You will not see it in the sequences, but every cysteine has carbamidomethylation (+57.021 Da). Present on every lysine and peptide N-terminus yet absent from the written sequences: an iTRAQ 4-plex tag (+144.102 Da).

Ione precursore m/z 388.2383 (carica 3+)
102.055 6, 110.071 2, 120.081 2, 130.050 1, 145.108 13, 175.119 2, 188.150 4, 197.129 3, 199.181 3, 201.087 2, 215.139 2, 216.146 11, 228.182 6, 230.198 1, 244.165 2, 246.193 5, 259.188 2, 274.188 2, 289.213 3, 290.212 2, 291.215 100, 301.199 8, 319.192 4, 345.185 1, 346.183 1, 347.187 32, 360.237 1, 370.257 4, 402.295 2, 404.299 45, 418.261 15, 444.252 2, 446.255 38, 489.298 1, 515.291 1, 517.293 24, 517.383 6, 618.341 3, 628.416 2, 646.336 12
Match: AMVAEIIK (high)
Mods: only the fixed ones
Chemical formula: C47[13C]6H95N11[15N]2O13S
Share of listed intensity explained: 85%
Bonds covered: 7 of 7
Protein match: L-lactate dehydrogenase (Ldhal6b, Q8BVP2)
Location: 169-176
Observed mass: 1161.693 Da
Assignments:
| m/z | ion |
|---|---|
| 291.215 | y1 |
| 404.299 | y2 |
| 517.383 | y3 |
| 216.146 | b1 |
| 347.187 | b2 |
| 446.255 | b3 |
| 517.293 | b4 |
| 646.336 | b5 |
| 274.188 | y1-NH3 |
| 628.416 | y4-H2O |
| 188.150 | a1 |
| 319.192 | a2 |
| 418.261 | a3 |
| 489.298 | a4 |
| 618.341 | a5 |
| 201.087 | AE internal |
| 102.055 | imm(E) |
| 145.108 | cleaved tag |

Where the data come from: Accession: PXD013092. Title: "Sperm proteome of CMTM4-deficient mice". Origin (species): Mus musculus. The sample was digested using trypsin. MS instrument: Q Exactive.